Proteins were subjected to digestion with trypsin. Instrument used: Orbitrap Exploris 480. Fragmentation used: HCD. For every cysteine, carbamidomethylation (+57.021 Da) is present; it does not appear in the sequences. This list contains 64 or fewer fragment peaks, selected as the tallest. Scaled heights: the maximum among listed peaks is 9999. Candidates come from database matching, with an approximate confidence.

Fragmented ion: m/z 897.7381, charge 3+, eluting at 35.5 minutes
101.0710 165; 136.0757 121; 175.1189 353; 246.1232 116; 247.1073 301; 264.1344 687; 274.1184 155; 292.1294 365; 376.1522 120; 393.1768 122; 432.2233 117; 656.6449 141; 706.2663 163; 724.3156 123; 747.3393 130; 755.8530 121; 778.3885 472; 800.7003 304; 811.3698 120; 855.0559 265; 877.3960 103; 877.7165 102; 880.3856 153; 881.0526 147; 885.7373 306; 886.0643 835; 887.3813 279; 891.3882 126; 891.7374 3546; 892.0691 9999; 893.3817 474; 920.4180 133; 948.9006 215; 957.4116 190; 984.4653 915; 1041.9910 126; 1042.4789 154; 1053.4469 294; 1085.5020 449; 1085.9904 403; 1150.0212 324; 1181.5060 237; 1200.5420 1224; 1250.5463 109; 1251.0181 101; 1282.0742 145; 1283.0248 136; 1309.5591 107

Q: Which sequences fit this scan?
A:
1) QYTESDKRTCLQQCDSMKQER: near certain

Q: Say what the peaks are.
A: 101.0710 a1 | 136.0757 imm. Y | 175.1189 y1 | 264.1344 a2 | 274.1184 b2-H2O | 292.1294 b2 | 376.1522 b3-NH3 | 393.1768 b3 | 432.2233 y3 | 706.2663 b6-H2O | 747.3393 b12-NH3^2+ | 755.8530 b12^2+ | 778.3885 y6 | 800.7003 y19^3+ | 811.3698 b13-NH3^2+ | 855.0559 y20^3+ | 891.3882 b14-NH3^2+ | 891.7374 p-H2O^3+ | 892.0691 p-NH3^3+ | 920.4180 y14^2+ | 948.9006 b15-NH3^2+ | 957.4116 b15^2+ | 984.4653 y15^2+ | 1053.4469 y8 | 1085.5020 y17^2+ | 1150.0212 y18^2+ | 1181.5060 y9 | 1200.5420 y19^2+ | 1282.0742 y20^2+ | 1309.5591 y10